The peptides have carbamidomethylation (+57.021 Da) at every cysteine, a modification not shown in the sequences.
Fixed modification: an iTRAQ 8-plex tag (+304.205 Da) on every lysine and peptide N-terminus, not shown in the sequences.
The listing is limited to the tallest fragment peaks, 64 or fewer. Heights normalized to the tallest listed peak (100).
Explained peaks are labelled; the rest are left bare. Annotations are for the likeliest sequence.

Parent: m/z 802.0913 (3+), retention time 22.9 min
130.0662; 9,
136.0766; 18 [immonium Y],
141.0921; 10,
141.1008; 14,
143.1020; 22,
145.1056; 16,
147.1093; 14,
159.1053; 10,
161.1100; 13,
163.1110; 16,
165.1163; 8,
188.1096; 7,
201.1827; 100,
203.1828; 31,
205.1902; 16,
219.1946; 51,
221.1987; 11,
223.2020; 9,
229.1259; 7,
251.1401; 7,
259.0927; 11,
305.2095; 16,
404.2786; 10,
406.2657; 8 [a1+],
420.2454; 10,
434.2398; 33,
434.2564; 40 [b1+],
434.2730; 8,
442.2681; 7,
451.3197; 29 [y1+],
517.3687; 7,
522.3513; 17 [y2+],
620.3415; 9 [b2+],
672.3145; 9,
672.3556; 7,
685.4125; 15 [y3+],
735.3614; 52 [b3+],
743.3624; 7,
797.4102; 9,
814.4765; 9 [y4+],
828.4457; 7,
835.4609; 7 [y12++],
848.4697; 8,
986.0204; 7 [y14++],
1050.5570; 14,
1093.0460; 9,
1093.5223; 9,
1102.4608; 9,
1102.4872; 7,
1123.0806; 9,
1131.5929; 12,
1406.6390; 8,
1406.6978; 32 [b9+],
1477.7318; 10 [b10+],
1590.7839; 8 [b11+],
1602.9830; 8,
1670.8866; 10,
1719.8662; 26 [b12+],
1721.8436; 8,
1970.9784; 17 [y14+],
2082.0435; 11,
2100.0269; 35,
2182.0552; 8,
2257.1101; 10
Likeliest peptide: EWDITGREDAIEYAK - almost certain, 99%
Mods: only the fixed ones; Formula: C93[13C]14H166N26[15N]2O34; Mass error: -0.5 ppm; Matched intensity: 31%; Bonds covered: 9 of 14; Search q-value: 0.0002; Neutral mass: 2403.252 Da

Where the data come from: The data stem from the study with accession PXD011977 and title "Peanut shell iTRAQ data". Source organism: Arachis hypogaea. Experimental condition: run type: fraction series; material: shell; extract: high-pH reversed-phase peptide fraction; itraq channels: mixed treatment conditions. The proteins underwent trypsin digestion. The mass spectrometer used for acquisition was TripleTOF 5600.